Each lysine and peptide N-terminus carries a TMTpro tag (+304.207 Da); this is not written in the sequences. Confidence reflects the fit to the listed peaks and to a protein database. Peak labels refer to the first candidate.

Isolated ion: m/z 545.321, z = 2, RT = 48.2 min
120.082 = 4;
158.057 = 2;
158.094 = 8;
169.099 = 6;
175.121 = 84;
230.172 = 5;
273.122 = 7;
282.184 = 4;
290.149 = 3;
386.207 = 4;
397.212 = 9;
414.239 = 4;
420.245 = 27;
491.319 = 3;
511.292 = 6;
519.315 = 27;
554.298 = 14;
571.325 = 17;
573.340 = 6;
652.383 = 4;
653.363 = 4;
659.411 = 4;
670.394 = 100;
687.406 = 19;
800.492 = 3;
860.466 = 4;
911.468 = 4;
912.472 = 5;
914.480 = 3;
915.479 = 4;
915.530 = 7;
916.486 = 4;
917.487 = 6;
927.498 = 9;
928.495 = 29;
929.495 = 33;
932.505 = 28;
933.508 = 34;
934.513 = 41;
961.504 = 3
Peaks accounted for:
| m/z | ion |
|---|---|
| 175.12 | y1 |
| 290.15 | y2 |
| 571.33 | y5 |
| 670.39 | y6 |
| 420.25 | b1 |
| 519.32 | b2 |
| 687.41 | b4 |
| 800.49 | b5 |
| 158.09 | y1-NH3 |
| 273.12 | y2-NH3 |
| 386.21 | y3-NH3 |
| 554.30 | y5-NH3 |
| 652.38 | y6-H2O |
| 653.36 | y6-NH3 |
| 491.32 | a2 |
| 659.41 | a4 |
| 169.10 | internal PA |
| 282.18 | internal PAL |
| 397.21 | internal PALD |
ID: DVPALDR 99%
Theoretical neutral mass: 1088.6151 Da | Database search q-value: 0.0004 | From protein: Vacuolar protein sorting-associated protein 52 homolog (Vps52, Q8C754) | Location: 461-467 | Observed mass: 1088.627 Da

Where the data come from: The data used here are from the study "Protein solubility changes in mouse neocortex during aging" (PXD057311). Source organism: Mus musculus. Experimental condition: run type: fraction series; material: neocortex; fraction: basic pH fraction 42. Peptides were produced with trypsin as the protease. MS2 spectra: HCD, acquired on Orbitrap Exploris 480.